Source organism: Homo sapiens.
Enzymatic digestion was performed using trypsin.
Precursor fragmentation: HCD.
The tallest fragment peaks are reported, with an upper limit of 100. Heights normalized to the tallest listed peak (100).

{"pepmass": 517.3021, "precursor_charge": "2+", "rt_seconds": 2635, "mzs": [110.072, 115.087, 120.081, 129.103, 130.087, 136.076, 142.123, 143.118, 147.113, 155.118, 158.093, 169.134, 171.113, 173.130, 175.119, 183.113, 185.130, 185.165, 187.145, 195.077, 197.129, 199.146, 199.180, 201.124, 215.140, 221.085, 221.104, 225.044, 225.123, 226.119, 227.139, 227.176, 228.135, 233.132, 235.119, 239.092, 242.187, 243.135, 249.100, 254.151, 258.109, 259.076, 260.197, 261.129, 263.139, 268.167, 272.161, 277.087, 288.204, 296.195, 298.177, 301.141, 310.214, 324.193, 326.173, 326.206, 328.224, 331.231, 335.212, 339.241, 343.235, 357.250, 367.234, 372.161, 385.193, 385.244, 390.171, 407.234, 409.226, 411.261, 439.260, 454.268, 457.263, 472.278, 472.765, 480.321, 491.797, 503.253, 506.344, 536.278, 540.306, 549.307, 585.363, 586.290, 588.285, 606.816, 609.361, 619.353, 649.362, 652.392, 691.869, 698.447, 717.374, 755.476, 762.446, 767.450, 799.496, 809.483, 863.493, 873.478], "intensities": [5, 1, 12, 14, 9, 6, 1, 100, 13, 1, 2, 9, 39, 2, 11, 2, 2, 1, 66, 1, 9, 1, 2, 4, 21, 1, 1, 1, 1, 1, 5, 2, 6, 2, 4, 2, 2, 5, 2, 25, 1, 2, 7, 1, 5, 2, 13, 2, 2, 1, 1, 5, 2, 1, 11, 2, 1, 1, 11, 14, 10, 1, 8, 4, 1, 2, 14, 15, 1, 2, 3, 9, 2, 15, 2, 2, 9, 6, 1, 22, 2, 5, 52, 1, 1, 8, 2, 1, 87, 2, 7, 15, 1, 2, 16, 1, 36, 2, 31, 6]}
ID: AVTILEM(ox)IK, 0.99
Mods: oxidation on M7
Calculated mass: 1032.5889 Da
Precursor error: +0.7 ppm
Intensity explained: 77%
From protein: Enhancer of polycomb homolog 1 (EPC1, Q9H2F5)
Location: 244-252
Order not shown by the fragments: A1-V2
Peak identities:
147.113	y1
260.197	y2
407.234	y3
536.278	y4
649.362	y5
762.446	y6
863.493	y7
171.113	b2
272.161	b3
385.244	b4
129.103	y1-18
130.087	y1-17
242.187	y2-18
343.235	y3-64
472.278	y4-64
585.363	y5-64
698.447	y6-64
799.496	y7-64
254.151	b3-18
367.234	b4-18
480.321	b5-18
609.361	b6-18
143.118	a2
357.250	a4
173.130	VT-28 internal
183.113	VT-18 internal
187.145	TI-28 internal
197.129	TI-18 internal
199.180	IL-28 internal
201.124	VT internal
215.140	TI internal
225.123	LE-18 internal
227.176	IL internal
233.132	M(ox)I-28 internal
243.135	LE internal
259.076	EM(ox)-18 internal
261.129	M(ox)I internal
277.087	EM(ox) internal
310.214	TIL-18 internal
328.224	TIL internal
372.161	LEM(ox)-18 internal
390.171	LEM(ox) internal
503.253	ILEM(ox) internal